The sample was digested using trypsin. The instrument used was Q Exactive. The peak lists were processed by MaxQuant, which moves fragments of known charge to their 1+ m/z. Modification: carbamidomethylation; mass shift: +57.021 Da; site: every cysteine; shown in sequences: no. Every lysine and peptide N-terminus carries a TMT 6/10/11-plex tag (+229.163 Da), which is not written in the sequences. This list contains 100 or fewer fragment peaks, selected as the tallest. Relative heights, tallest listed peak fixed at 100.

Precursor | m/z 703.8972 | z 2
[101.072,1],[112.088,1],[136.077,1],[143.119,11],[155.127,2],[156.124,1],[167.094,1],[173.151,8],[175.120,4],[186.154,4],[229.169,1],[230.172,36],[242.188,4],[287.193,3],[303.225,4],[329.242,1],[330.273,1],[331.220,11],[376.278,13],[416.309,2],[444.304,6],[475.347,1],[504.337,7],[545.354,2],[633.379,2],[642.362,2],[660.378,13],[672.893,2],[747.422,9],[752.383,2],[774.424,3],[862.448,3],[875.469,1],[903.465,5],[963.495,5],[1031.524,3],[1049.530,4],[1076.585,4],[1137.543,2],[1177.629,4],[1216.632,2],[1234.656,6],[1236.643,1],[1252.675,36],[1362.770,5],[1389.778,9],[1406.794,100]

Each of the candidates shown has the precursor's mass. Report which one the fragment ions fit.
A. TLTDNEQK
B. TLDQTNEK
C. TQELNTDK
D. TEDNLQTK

Final answer: A, TLTDNEQK. Matches among the b and y ions: 14 for A, 6 for B, 4 for C and 4 for D.

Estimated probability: 99%
Fragment assignments: 376.28 y1 +K, 504.34 y2 +Q, 633.38 y3 +E, 747.42 y4 +N, 862.45 y5 +D, 963.50 y6 +T, 1076.59 y7 +L, 331.22 b1 +T, 444.30 b2 +L, 545.35 b3 +T, 660.38 b4 +D, 774.42 b5 +N, 903.47 b6 +E, 1031.52 b7 +Q, 642.36 b4-18, 303.23 a1, 416.31 a2, 875.47 a6, 1406.79 parent, 101.07 Imm-Q, 230.17 whole tag